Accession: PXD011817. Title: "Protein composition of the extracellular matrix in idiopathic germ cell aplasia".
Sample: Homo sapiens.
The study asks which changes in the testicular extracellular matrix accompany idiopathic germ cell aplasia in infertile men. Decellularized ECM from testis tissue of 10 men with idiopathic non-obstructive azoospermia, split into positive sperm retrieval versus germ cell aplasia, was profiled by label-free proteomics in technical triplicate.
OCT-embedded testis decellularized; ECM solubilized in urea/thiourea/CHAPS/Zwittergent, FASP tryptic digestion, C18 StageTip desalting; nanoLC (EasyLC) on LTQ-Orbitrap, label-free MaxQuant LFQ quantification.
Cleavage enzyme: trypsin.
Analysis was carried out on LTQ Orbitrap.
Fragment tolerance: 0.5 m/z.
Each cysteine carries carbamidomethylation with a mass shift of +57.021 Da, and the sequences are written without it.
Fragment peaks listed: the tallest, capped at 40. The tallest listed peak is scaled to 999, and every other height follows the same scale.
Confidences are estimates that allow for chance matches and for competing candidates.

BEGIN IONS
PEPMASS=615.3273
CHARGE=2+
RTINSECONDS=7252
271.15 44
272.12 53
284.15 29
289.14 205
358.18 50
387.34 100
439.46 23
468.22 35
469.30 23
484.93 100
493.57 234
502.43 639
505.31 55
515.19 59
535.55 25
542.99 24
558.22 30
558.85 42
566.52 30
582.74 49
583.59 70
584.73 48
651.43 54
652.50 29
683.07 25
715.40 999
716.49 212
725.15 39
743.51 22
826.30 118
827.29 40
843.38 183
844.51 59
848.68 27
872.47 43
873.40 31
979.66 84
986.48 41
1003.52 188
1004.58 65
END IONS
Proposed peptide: LLCQPLM[Oxidation]NPK
Assignment confidence: 99%
Other contenders: none in contention
Modifications: oxidation on M7 | Molecular formula: C53H92N14O15S2 | Monoisotopic mass: 1228.6308 Da | Bonds covered: 6 of 9 | Protein match: Acrosomal protein KIAA1210 (KIAA1210, Q9ULL0) | Position in protein: 985-994 | Organism: Homo sapiens | Order taken from the database: P5-L6, N8-K10
Labelled peaks: 358.18 (y3), 387.34 (b3), 502.43 (y8 2+), 505.31 (y4), 515.19 (b4), 558.85 (y9 2+), 715.40 (y6), 716.49 (y6 isotope), 843.38 (y7), 872.47 (b7), 1003.52 (y8), 1004.58 (y8 isotope)